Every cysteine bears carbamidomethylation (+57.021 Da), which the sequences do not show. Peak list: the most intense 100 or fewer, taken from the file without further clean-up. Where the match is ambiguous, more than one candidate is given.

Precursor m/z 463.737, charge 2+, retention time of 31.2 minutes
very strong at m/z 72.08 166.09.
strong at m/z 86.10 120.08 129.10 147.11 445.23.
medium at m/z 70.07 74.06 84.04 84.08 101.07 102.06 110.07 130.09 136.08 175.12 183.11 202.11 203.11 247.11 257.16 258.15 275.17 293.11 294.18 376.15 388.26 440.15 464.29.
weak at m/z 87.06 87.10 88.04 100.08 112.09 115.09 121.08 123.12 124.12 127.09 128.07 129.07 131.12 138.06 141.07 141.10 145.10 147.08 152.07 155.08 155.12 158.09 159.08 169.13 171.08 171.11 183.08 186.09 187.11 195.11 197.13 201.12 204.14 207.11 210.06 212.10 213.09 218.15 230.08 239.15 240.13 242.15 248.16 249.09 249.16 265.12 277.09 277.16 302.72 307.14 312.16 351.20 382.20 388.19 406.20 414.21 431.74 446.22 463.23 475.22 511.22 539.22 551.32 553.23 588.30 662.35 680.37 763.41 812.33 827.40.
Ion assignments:
m/z 147.11: y1
m/z 275.17: y2
m/z 388.26: y3
m/z 551.32: y4
m/z 680.37: y5
m/z 827.40: y6
m/z 414.21: y6 2+
m/z 247.11: b2
m/z 376.15: b3
m/z 539.22: b4
m/z 129.10: y1-H2O
m/z 130.09: y1-NH3
m/z 257.16: y2-H2O
m/z 258.15: y2-NH3
m/z 662.35: y5-H2O
m/z 382.20: y6-CH4SO 2+
m/z 183.11: b2-CH4SO
m/z 312.16: b3-CH4SO
m/z 475.22: b4-CH4SO
m/z 588.30: b5-CH4SO
m/z 511.22: a4
m/z 431.74: precursor-CH4SO 2+
m/z 388.19: EYI-H2O internal
m/z 406.20: EYI internal
m/z 440.15: M(ox)EY internal
m/z 553.23: M(ox)EYI internal
m/z 72.08: Imm-V
m/z 84.04: Imm-E-H2O
m/z 84.08: Imm-K-NH3
m/z 86.10: Imm-L/I
m/z 101.07: Imm-Q
m/z 102.06: Imm-E
m/z 136.08: Imm-Y
m/z 87.10: Imm-L/I M+1
Proposed peptides: {"VM(ox)EYIQK": "99%"}
Modified residues: oxidation on M2 | Chemical formula: C41H67N9O13S | Theoretical neutral mass: 925.4579 Da | Share of listed intensity explained: 52% | Bond coverage: 6 of 6 | Taxon: Caenorhabditis elegans | Order taken from the database: none

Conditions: The study's record names Caenorhabditis elegans and Homo sapiens. Proteolysis was carried out with trypsin. MS/MS on Q Exactive HF, fragmentation by HCD.